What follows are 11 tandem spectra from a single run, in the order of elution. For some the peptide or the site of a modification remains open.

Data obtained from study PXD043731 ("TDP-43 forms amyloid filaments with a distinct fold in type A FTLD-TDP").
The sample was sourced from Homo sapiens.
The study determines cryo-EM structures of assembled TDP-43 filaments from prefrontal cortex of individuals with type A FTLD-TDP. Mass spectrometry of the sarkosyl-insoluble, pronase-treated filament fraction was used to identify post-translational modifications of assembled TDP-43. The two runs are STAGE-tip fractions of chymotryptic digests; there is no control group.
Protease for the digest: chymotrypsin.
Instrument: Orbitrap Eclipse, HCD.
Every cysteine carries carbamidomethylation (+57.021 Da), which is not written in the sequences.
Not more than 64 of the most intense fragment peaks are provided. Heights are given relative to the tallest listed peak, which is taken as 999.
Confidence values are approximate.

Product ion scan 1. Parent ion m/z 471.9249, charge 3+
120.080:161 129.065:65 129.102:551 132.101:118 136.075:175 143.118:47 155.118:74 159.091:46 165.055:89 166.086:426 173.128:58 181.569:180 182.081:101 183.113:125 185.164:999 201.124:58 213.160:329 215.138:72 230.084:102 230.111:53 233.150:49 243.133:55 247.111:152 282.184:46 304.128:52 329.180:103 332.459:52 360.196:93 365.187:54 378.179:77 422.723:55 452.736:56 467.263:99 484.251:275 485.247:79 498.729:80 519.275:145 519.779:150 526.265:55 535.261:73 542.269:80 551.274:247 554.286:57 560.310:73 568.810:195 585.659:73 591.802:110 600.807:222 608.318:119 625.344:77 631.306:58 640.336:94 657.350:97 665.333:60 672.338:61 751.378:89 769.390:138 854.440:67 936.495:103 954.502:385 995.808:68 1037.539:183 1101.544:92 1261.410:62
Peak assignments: 132.101 = y1 | 185.164 = a2 | 213.160 = b2 | 215.138 = y2-H2O | 233.150 = y2 | 247.111 = int VM(+15.99) | 329.180 = y4-H2O | 360.196 = int IVM(+15.99) | 484.251 = y5 | 519.275 = y11-CH4SO 2+ | 519.779 = y11-CH4SO 2+ iso1 | 542.269 = y11-H2O 2+ | 551.274 = y11 2+ | 568.810 = y12-CH4SO 2+ | 591.802 = y12-H2O 2+ | 600.807 = y12 2+ | 640.336 = y7 | 657.350 = y13 2+ | 751.378 = y8-H2O | 769.390 = y8 | 936.495 = y10-H2O | 954.502 = y10 | 1037.539 = y11-CH4SO | 1101.544 = y11
Call: VIVM(+15.99)GKEGVHGGTL isolated at M+1
Confidence in the match: 99%
Formula: C61H105N17O19S | Calculated monoisotopic mass: 1411.7493 Da | Source protein: Isoform IIb of Profilin-2 (PFN2, P35080-2) | Protein's organism: Homo sapiens

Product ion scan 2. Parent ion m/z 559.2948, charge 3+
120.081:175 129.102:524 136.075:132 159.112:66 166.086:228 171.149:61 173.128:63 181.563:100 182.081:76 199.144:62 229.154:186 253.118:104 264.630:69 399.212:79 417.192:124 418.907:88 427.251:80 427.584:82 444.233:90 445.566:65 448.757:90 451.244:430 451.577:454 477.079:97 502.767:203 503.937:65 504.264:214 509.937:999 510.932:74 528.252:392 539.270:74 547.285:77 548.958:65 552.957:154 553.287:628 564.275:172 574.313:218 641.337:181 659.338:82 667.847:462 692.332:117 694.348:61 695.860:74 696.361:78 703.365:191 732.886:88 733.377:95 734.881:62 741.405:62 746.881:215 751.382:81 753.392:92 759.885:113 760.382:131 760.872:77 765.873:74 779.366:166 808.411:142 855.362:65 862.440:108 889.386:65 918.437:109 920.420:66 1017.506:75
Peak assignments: 120.081 = imm F | 166.086 = y1 | 253.118 = y2 | 264.630 = b4 2+ | 399.212 = b3 | 448.757 = b7 2+ | 528.252 = b4 | 552.957 = prec-H2O 3+ | 553.287 = prec-NH3 3+ | 574.313 = y10 2+ | 641.337 = b5 | 667.847 = b11-NH3 2+ | 692.332 = y6 | 695.860 = y12 2+ | 696.361 = y12 2+ iso1 | 703.365 = b12-NH3 2+ | 746.881 = b13-NH3 2+ | 759.885 = y13 2+ | 760.382 = y13 2+ iso1 | 779.366 = y7 | 918.437 = y8-NH3 | 1017.506 = y9-NH3
Call: RQNEIVRSPRDASF isolated at M+1
Confidence in the match: 99%
Formula: C70H115N25O23 | Calculated monoisotopic mass: 1673.8598 Da | Source protein: Oxysterol-binding protein-related protein 6 (OSBPL6, Q9BZF3) | Protein's organism: Homo sapiens

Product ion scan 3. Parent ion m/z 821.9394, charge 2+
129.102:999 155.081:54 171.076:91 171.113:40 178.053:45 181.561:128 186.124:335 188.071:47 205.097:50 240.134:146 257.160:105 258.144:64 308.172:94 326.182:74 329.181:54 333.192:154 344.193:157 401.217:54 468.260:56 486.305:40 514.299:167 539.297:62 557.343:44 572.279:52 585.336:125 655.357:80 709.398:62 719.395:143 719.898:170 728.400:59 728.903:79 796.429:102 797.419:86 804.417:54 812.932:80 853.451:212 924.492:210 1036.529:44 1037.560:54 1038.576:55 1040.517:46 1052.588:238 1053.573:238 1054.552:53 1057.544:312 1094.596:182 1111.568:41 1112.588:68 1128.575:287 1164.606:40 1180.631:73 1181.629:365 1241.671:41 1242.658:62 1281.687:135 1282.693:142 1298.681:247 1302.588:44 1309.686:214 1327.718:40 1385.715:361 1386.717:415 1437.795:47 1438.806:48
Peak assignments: 205.097 = y1 | 240.134 = b3-NH3 | 257.160 = b3 | 258.144 = int SGL | 326.182 = b4-H2O | 329.181 = int SGLA | 333.192 = y2 | 344.193 = b4 | 401.217 = b5 | 468.260 = int PRVD | 486.305 = a6 | 514.299 = b6 | 557.343 = a7 | 572.279 = y4-H2O | 585.336 = b7 | 719.395 = b14 2+ | 719.898 = b14 2+ iso1 | 812.932 = prec-NH3 2+ | 1040.517 = y8-NH3 | 1052.588 = b11 | 1057.544 = y8 | 1111.568 = y9-NH3 | 1128.575 = y9 | 1180.631 = b12 | 1181.629 = b12 iso1 | 1241.671 = y10 | 1281.687 = a13 | 1282.693 = a13 iso1 | 1298.681 = y11 | 1309.686 = b13 | 1385.715 = y12 | 1386.717 = y12 iso1 | 1437.795 = b14 | 1438.806 = b14 iso1
Call: AGKSGLAPRVDQEKW isolated at M+1
Confidence in the match: 99%
Formula: C72H116N22O22 | Calculated monoisotopic mass: 1640.8635 Da | Source protein: Peroxisomal membrane protein 11B (PEX11B, O96011) | Protein's organism: Homo sapiens

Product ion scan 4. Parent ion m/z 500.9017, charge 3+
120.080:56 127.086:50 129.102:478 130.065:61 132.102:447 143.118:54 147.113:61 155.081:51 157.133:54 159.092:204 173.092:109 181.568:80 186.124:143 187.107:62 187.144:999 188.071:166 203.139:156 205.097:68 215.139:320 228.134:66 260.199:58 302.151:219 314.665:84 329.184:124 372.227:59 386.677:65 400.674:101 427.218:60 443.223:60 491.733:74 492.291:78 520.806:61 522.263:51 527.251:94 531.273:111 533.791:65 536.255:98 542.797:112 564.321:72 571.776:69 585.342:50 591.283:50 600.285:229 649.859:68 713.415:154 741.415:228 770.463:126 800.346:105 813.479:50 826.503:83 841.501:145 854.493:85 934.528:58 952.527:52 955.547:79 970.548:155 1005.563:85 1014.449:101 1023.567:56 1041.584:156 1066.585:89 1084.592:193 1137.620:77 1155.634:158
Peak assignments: 159.092 = imm W | 186.124 = b2 | 205.097 = y1 | 302.151 = y2 | 400.674 = b7 2+ | 491.733 = b9-H2O 2+ | 527.251 = b10-H2O 2+ | 536.255 = b10 2+ | 571.776 = b11 2+ | 591.283 = b12-H2O 2+ | 600.285 = b12 2+ | 800.346 = b7
Call: GKCTTDHISAAGPW
Confidence in the match: 90%
Formula: C64H97N19O21S | Calculated monoisotopic mass: 1499.6827 Da | Source protein: Aconitate hydratase, mitochondrial (ACO2, Q99798) | Protein's organism: Homo sapiens

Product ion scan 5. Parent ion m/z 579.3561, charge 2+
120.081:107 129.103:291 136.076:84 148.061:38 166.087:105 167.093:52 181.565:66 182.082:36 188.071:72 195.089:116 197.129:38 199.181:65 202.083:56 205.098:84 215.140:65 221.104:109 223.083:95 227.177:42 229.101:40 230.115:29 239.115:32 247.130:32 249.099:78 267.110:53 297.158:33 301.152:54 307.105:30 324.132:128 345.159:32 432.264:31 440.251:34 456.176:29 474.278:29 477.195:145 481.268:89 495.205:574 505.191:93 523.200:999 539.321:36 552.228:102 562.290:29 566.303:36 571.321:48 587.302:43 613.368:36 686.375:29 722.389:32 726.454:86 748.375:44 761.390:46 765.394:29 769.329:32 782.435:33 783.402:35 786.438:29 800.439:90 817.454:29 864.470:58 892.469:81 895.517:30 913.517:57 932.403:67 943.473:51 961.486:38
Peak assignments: 205.098 = y1 | 432.264 = y3 | 539.321 = b5-NH3 | 613.368 = b6 | 726.454 = b7 | 800.439 = y7-NH3 | 817.454 = y7 | 913.517 = y8-NH3
Call: KVINTGIKVW
Confidence in the match: 65%

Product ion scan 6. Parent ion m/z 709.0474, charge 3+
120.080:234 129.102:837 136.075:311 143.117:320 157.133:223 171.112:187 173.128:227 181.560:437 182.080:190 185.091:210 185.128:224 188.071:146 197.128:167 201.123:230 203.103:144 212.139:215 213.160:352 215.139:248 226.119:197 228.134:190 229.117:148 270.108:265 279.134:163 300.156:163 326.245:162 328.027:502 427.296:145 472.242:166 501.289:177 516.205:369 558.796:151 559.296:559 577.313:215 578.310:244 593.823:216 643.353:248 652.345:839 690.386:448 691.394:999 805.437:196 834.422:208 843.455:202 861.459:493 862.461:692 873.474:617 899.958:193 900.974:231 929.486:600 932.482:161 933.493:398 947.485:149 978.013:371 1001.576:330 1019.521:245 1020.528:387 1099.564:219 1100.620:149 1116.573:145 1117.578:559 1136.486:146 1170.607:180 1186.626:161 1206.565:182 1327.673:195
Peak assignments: 143.117 = a2 | 171.112 = b2 | 501.289 = y10 2+ | 652.345 = y19 3+ | 843.455 = y16 2+ | 873.474 = y9 | 900.974 = y17 2+ | 929.486 = y18 2+ | 978.013 = y19 2+ | 1001.576 = y10
Call: GLPGDEVDNKVKGAAGRTDLL
Confidence in the match: 90%
Formula: C90H153N27O32 | Calculated monoisotopic mass: 2124.1175 Da | Source protein: DNA-dependent protein kinase catalytic subunit (PRKDC, P78527) | Protein's organism: Homo sapiens

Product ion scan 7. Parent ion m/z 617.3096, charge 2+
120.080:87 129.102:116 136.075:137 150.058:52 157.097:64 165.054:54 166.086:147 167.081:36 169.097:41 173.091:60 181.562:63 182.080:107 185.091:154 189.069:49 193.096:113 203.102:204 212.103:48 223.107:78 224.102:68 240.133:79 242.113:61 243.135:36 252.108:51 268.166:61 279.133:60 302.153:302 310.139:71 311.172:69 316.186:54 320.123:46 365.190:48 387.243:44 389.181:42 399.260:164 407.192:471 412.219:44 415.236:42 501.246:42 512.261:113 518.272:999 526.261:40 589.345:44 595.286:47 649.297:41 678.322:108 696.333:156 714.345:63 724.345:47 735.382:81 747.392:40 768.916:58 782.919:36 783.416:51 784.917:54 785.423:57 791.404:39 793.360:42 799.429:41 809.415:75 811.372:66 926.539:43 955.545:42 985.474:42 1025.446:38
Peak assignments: 120.080 = imm F | 166.086 = y1 | 169.097 = b2 | 223.107 = y2 | 224.102 = int PSG-H2O | 240.133 = b3 | 242.113 = int PSG | 310.139 = y3 | 311.172 = b4 | 389.181 = y4-H2O | 407.192 = y4 | 412.219 = b5 | 526.261 = b7 | 595.286 = b8-H2O | 696.333 = b9-H2O | 714.345 = b9 | 809.415 = b10-H2O
Call: PAAATGGSTLPSGF
Confidence in the match: 99%
Formula: C54H84N14O19 | Calculated monoisotopic mass: 1232.6037 Da | Source protein: Myelin and lymphocyte protein (MAL, P21145) | Protein's organism: Homo sapiens

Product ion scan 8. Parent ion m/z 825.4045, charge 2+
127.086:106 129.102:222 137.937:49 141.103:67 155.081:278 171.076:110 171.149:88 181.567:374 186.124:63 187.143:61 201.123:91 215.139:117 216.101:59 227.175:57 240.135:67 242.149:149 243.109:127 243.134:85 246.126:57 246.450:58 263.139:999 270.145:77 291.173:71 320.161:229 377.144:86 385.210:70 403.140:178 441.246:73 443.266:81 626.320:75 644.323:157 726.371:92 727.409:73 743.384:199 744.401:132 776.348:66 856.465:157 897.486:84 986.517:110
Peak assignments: 127.086 = int GP-CO | 155.081 = int GP | 215.139 = int IE-CO | 243.109 = b2 | 243.134 = int IE | 263.139 = y2 | 320.161 = y3 | 403.140 = b3 | 644.323 = b5 | 726.371 = b6-NH3 | 743.384 = b6 | 856.465 = b7
Call: NQCKLVIEEQSGPF isolated at M+1
Confidence in the match: 99%
Formula: C71H113N19O24S | Calculated monoisotopic mass: 1647.7927 Da | Source protein: Disks large homolog 2 (DLG2, Q15700) | Protein's organism: Homo sapiens

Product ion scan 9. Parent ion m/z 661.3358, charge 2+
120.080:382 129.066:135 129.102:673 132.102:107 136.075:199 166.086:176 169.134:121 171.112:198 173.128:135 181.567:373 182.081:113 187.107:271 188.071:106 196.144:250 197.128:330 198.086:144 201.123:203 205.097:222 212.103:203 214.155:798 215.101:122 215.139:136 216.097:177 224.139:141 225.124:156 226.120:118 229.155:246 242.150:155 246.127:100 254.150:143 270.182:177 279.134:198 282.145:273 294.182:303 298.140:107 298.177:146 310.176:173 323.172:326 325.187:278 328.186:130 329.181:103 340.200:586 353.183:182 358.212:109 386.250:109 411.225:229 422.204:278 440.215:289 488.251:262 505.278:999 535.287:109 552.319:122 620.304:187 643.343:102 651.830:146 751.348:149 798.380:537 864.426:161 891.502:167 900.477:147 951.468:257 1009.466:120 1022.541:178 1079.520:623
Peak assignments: 120.080 = imm F | 129.066 = int GA | 166.086 = y1 | 171.112 = int IG | 173.128 = int SL-CO | 198.086 = int GAS-H2O | 201.123 = int SL | 212.103 = int PN | 214.155 = a2 | 216.097 = int GAS | 224.139 = b2-H2O | 225.124 = b2-NH3 | 242.150 = b2 | 282.145 = b3-NH3 | 294.182 = y2 | 329.181 = int IGAS | 340.200 = int PNK | 353.183 = b4-NH3 | 440.215 = b5-NH3 | 488.251 = y4-NH3 | 505.278 = y4 | 552.319 = b6-H2O | 620.304 = y5 | 651.830 = prec-H2O 2+ | 751.348 = y6 | 798.380 = b8-H2O | 864.426 = y7 | 951.468 = y8 | 1079.520 = y10
Call: QIGASLMDPNKF isolated at M+1
Confidence in the match: 99%
Formula: C58H93N15O18S | Calculated monoisotopic mass: 1319.6544 Da | Source protein: E3 ubiquitin-protein ligase UBR1 (UBR1, Q8IWV7) | Protein's organism: Homo sapiens

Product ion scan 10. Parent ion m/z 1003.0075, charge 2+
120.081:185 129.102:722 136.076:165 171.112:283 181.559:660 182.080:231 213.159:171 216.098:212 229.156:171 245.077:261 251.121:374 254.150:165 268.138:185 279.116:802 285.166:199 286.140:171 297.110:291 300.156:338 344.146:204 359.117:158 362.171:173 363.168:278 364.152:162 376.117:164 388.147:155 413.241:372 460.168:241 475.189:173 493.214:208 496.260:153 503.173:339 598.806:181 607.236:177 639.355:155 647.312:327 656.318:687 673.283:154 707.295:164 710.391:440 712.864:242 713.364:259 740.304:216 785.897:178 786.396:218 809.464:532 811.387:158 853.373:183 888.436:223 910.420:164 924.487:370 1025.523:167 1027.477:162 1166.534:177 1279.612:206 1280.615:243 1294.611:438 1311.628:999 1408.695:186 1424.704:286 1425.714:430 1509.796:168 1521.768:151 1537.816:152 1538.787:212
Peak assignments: 136.076 = imm Y | 182.080 = y1 | 268.138 = b2-NH3 | 285.166 = b2 | 286.140 = int AVD | 297.110 = y2 | 388.147 = int DTNG | 598.806 = b12 2+ | 639.355 = b6 | 647.312 = b13-H2O 2+ | 656.318 = b13 2+ | 710.391 = b7 | 712.864 = b14 2+ | 713.364 = b14 2+ iso1 | 809.464 = b8 | 924.487 = b9 | 1025.523 = b10 | 1294.611 = y12 | 1311.628 = b13 | 1424.704 = b14 | 1425.714 = b14 iso1 | 1509.796 = a15 | 1521.768 = y15 | 1537.816 = b15
Call: QRPTGVAVDTNGDIIVADY isolated at M+1
Confidence in the match: 98%
Formula: C86H138N24O31 | Calculated monoisotopic mass: 2002.9960 Da | Source protein: Tripartite motif-containing protein 3 (TRIM3, O75382) | Protein's organism: Homo sapiens

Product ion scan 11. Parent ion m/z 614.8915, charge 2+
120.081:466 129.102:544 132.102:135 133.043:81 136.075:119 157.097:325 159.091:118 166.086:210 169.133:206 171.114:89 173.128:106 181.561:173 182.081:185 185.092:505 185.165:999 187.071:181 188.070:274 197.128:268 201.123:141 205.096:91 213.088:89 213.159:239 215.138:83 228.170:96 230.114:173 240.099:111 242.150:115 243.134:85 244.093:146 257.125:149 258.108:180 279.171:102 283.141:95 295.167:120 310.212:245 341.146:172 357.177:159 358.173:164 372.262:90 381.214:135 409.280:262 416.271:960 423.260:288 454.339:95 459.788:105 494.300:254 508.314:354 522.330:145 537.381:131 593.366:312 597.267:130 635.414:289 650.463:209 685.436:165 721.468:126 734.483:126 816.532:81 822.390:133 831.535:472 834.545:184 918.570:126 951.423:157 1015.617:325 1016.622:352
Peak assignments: 136.075 = imm Y | 157.097 = int PS-CO | 169.133 = int PV-CO | 182.081 = y1 | 185.092 = int PS | 185.165 = a2 | 197.128 = int PV | 213.159 = b2 | 228.170 = int VK | 295.167 = y2 | 310.212 = b3 | 381.214 = int PSPV | 409.280 = int PVLV | 416.271 = y7 2+ | 423.260 = y3 | 454.339 = int LVKL | 459.788 = y8 2+ | 494.300 = b5 | 508.314 = y9 2+ | 522.330 = y4 | 537.381 = int PVLVK | 593.366 = b6 | 635.414 = y5 | 650.463 = int PVLVKL | 734.483 = y6 | 831.535 = y7 | 918.570 = y8 | 1015.617 = y9 | 1016.622 = y9 iso1
Call: VIPSPVLVKLY isolated at M+1
Confidence in the match: 99%
Formula: C61H102N12O14 | Calculated monoisotopic mass: 1226.7638 Da | Source protein: Phosphatidylinositol 4-kinase alpha (PI4KA, P42356) | Protein's organism: Homo sapiens